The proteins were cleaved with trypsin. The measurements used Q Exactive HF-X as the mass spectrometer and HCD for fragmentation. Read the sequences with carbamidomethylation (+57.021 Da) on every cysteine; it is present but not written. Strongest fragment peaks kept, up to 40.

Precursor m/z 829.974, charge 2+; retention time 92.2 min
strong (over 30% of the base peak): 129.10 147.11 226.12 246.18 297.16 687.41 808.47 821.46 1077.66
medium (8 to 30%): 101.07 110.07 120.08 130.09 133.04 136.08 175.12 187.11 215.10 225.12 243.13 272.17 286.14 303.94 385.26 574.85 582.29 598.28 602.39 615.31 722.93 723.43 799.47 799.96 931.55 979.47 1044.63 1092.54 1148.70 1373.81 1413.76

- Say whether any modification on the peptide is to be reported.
  No, none to report.

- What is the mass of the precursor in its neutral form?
  First m/z − 1.00728, then × 2: 1657.933 Da.

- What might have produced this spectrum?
  * DVAPQAPVHFLVIPR | 0.99

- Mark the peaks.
  m/z 175.12: y1
m/z 272.17: y2
m/z 385.26: y3
m/z 1077.66: y9
m/z 1148.70: y10
m/z 574.85: y10++
m/z 1373.81: y12
m/z 687.41: y12++
m/z 722.93: y13++
m/z 215.10: b2
m/z 286.14: b3
m/z 582.29: b6
m/z 187.11: a2
m/z 821.46: prec-NH3++
m/z 226.12: internal-PQ
m/z 297.16: internal-APQ
m/z 101.07: imm. Q
m/z 110.07: imm. H
m/z 120.08: imm. F
m/z 723.43: y13++ M+1

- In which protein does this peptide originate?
  Adenosine 5'-monophosphoramidase HINT2 (Hint2, Q9D0S9), residues 80 to 94.